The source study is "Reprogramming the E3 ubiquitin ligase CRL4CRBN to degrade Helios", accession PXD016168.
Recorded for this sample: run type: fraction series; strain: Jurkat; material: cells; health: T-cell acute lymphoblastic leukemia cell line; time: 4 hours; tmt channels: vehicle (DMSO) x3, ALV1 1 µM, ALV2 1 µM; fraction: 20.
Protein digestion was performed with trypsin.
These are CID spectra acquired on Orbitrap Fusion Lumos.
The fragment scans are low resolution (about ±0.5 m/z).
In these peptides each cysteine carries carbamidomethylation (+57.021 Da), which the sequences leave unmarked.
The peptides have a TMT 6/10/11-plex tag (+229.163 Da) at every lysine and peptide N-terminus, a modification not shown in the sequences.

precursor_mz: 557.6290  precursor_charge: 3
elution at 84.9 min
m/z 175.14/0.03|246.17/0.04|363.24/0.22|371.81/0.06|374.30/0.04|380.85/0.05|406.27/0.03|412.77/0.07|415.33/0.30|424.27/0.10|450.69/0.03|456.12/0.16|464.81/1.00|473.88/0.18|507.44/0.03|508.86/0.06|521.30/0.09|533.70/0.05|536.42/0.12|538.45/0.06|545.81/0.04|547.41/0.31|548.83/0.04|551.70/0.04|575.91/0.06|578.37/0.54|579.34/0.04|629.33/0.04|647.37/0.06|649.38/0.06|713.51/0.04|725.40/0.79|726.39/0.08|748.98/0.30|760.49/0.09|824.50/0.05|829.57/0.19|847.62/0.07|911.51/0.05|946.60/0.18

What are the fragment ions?
175.14 is y1+, 246.17 is y2+, 363.24 is y6++, 374.30 is y3+, 412.77 is y7++, 415.33 is b7-H2O++, 424.27 is b7++, 456.12 is y8++, 464.81 is b8-H2O++, 473.88 is b8++, 521.30 is y4+, 538.45 is b9-H2O++, 547.41 is b9++, 551.70 is precursor-H2O+++, 575.91 is b10++, 578.37 is y5+, 579.34 is y5+ 13C, 629.33 is b5-H2O+, 647.37 is b5+, 649.38 is b11++, 713.51 is b12++, 725.40 is y6+, 726.39 is y6+ 13C, 748.98 is b13++, 760.49 is b6+, 824.50 is y7+, 829.57 is b7-H2O+, 847.62 is b7+, 911.51 is y8+, 946.60 is b8+

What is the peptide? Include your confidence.
TGTGTLSVFGM[+15.9949]QAR, probability 99%